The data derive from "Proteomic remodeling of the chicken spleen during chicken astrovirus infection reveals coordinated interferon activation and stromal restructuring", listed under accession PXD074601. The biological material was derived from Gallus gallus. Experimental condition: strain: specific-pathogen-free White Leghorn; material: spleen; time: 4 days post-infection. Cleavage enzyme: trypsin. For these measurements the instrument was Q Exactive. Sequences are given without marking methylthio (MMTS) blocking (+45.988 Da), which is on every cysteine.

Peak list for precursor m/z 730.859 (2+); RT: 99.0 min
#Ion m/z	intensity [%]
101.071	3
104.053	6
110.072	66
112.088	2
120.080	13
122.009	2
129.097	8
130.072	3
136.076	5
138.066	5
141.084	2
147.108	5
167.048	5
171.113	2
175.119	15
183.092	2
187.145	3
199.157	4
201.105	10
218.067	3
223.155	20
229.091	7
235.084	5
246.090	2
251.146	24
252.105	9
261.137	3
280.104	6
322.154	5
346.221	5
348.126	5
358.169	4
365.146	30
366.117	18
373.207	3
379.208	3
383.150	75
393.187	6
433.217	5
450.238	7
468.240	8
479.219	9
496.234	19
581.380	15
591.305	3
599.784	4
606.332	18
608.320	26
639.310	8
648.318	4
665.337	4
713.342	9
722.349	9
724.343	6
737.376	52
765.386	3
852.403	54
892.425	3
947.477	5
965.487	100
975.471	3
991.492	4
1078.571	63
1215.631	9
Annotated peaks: y1 +R 175.12, y3 +GF 379.21, y6 +GVA 606.33, y7 +M 737.38, y8 +D 852.40, y9 +I 965.49, y10 +L 1078.57, y11 +H 1215.63, y11^2 608.32, y12^2 +N 665.34, b2 +MN 246.09, b3 +H 383.15, b4 +L 496.23, b6 +ID 724.34, y4-NH3 433.22, y9-H2O 947.48, b5-H2O 591.31, a4 468.24, precursor-NH3^2 722.35, internal-VA 171.11, Imm-M 104.05, Imm-H 110.07, Imm-R-NH3 112.09, Imm-F 120.08
Sequence: MNHLIDMGVAGFR, probability 99%
Chemical formula: C63H101N19O17S2
Intensity explained: 67%
Bond coverage: 9 of 12
Measured neutral mass: 1459.703 Da
Cleavage: one end was not made by the enzyme
Stretches of unproven order: G8-A10, G11-F12